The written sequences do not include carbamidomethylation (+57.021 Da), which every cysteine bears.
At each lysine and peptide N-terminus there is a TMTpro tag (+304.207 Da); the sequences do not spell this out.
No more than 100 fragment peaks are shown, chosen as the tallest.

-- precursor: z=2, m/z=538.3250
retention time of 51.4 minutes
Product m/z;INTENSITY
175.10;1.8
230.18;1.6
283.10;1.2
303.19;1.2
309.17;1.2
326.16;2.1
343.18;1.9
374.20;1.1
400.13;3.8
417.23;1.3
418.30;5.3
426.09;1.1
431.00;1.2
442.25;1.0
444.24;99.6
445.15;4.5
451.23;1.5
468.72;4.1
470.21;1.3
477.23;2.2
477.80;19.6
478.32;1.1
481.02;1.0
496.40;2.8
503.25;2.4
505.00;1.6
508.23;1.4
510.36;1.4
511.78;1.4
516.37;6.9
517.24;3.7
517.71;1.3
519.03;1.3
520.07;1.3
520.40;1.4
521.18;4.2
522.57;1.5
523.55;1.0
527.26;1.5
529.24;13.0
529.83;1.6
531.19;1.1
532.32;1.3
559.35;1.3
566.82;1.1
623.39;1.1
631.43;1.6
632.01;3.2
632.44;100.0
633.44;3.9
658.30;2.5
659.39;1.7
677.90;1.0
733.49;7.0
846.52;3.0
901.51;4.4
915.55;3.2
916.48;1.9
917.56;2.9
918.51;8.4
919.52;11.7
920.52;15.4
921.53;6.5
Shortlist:
  LVDTPAR (prob. 0.98)
Formula: C41[13C]7H83N11[15N]2O14 | Theoretical neutral mass: 1074.6358 Da | Precursor mass error: -0.3 ppm | Intensity explained: 61% | Source protein: GPP34 family phosphoprotein (KY5_7595c, A0A291QMC8) | Location: 119-125 | Species: Streptomyces formicae | Observed mass: 1074.635 Da | Stretches of unproven order: V2-D3, P5-A6
Peak labels:
  326.16 y3-NH3
  418.30 b1
  444.24 y4
  445.15 y4 iso1
  529.24 p-H2O²⁺
  632.44 b3
  633.44 b3 iso1
  658.30 y6
  733.49 b4
  901.51 b6

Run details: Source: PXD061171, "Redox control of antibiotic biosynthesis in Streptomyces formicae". Taxonomy: Streptomyces formicae. Sample details: material: whole-cell biomass; medium: SFM agar; time: 5 days growth. Proteolytic enzyme: trypsin. Instrument = Orbitrap Eclipse; fragmentation = CID. Fragments were measured at unit resolution, so match them within 0.5 m/z.